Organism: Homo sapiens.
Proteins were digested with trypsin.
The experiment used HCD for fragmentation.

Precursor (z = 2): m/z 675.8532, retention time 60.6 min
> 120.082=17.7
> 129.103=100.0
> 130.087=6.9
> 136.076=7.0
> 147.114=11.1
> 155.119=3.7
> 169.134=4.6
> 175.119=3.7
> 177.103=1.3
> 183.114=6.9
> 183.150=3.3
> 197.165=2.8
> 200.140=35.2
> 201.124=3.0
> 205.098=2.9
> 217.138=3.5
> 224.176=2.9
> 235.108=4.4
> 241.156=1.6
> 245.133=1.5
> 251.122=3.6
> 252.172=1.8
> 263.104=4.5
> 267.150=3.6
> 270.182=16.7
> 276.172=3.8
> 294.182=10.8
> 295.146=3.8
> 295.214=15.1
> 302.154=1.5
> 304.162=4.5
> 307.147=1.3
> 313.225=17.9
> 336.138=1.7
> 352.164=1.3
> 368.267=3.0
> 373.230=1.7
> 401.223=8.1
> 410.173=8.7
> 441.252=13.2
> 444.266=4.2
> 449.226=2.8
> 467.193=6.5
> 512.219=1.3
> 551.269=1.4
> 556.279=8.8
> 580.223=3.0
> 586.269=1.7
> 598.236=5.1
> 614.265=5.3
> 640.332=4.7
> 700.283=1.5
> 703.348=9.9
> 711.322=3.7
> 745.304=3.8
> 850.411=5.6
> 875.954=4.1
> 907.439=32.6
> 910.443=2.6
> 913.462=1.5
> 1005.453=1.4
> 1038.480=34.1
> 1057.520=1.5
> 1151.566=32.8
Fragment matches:
147.114 → y1
294.182 → y2
441.252 → y3
556.279 → y4
703.348 → y5
850.411 → y6
907.439 → y7
1038.480 → y8
1151.566 → y9
640.332 → y10²⁺
200.140 → b2
313.225 → b3
444.266 → b4
1057.520 → b9
129.103 → y1-H2O
130.087 → y1-NH3
276.172 → y2-H2O
183.114 → b2-NH3
295.214 → b3-H2O
177.103 → int(GF-CO)
205.098 → int(GF)
217.138 → int(LM-CO)
235.108 → int(FD-CO)
245.133 → int(LM)
263.104 → int(FD)
267.150 → int(FF-CO)
295.146 → int(FF)
302.154 → int(LMG)
336.138 → int(MGF)
373.230 → int(KLM)
410.173 → int(FFD)
449.226 → int(LMGF)
467.193 → int(GFFD)
120.082 → Imm-F
Best candidate: AKLMGFFDFFK
Conf.: secure, 99%
Modifications: none
Elemental formula: C68H95N13O14S
Calculated monoisotopic mass: 1349.6842 Da
Precursor error: +5.6 ppm
Bonds covered: 10 of 10
Protein: Protein O-glucosyltransferase 3 (POGLUT3, Q7Z4H8)
Position in protein: 356-366
Precursor neutral mass: 1349.692 Da
Stretches of unproven order: none